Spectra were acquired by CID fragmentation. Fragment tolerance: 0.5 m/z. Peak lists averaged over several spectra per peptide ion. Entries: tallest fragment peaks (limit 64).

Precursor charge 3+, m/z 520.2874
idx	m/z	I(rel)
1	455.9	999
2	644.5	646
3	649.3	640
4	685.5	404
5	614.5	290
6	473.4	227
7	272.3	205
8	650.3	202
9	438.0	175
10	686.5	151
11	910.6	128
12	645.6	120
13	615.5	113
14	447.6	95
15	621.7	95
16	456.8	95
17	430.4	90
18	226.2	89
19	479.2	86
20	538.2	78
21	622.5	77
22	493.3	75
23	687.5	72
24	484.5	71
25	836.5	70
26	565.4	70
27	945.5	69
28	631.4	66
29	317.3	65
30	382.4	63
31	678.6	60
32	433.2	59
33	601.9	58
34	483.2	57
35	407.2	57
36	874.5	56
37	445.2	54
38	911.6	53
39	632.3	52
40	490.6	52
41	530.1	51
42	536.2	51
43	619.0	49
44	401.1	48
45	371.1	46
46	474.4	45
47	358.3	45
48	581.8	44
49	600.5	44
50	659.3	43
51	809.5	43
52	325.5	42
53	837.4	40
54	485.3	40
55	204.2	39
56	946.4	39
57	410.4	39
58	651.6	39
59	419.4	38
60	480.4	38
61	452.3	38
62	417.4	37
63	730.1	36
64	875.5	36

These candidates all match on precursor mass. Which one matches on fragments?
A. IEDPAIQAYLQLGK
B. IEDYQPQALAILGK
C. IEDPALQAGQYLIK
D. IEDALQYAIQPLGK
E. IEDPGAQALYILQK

The answer is B. Series b and y, matched ions: 5 for A, 13 for B, 3 for C, 6 for D and 2 for E.

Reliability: 99%
Assignments:
204.2	y2
317.3	y3
430.4	y4
614.5	y6
685.5	y7
910.6	y9
455.9	y9++
358.3	b3
649.3	b5
874.5	b7
438.0	b7++
945.5	b8
473.4	b8++
621.7	b11++
615.5	y6 M+1
650.3	b5 M+1
686.5	y7 M+1
875.5	b7 M+1
911.6	y9 M+1
946.4	b8 M+1